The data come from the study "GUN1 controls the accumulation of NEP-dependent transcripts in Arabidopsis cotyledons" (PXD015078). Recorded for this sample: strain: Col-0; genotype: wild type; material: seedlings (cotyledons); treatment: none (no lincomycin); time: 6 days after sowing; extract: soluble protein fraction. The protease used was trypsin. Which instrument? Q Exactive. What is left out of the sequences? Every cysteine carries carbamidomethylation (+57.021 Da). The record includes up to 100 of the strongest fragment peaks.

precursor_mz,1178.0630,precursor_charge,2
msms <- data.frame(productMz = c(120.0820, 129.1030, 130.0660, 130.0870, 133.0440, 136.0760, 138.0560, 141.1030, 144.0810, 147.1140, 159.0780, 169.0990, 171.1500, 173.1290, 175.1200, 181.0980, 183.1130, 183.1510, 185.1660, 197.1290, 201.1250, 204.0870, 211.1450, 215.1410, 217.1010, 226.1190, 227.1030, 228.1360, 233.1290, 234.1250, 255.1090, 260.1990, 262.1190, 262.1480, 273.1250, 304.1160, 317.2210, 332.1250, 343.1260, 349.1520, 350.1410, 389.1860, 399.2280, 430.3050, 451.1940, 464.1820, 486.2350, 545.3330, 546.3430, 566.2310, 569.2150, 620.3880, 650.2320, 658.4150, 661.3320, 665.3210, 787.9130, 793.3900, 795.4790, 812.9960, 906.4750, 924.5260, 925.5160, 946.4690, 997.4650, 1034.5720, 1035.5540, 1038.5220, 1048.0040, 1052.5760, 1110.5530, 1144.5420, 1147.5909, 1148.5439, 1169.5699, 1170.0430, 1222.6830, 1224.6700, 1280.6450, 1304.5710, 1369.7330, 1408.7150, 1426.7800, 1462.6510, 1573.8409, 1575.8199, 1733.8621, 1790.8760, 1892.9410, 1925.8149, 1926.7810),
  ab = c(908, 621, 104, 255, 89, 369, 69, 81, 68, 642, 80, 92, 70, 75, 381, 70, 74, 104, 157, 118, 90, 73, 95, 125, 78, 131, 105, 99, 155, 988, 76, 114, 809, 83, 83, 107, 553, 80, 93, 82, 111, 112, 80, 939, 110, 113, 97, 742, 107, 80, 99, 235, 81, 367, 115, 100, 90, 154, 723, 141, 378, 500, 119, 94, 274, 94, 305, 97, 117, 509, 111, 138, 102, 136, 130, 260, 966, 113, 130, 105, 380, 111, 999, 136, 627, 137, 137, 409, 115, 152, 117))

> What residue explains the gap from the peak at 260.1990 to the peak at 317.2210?
The spacing comes out at 57.0220. That corresponds to glycine (G), residue mass 57.0215.

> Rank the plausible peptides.
NFSDTGCFGFGIQEHIDLGIK
Assignment confidence: secure, 99%

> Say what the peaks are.
  120.0820 immonium F
  129.1030 y1-H2O
  130.0870 y1-NH3
  133.0440 immonium C(cam)
  147.1140 y1
  159.0780 internal TG
  234.1250 a2
  260.1990 y2
  262.1190 b2
  304.1160 internal SDT
  317.2210 y3
  332.1250 b3-NH3
  349.1520 b3
  399.2280 internal IDLG
  430.3050 y4
  464.1820 b4
  545.3330 y5
  658.4150 y6
  795.4790 y7
  924.5260 y8
  946.4690 y17++
  1034.5720 y9-H2O
  1035.5540 y9-NH3
  1052.5760 y9
  1222.6830 y11
  1369.7330 y12
  1426.7800 y13
  1573.8409 y14
  1733.8621 y15
  1790.8760 y16
  1925.8149 b17

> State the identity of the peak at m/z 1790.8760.
m/z 1790.8760 corresponds to y16, i.e. the last 16 residues (GCFGFGIQEHIDLGIK), charge 1+.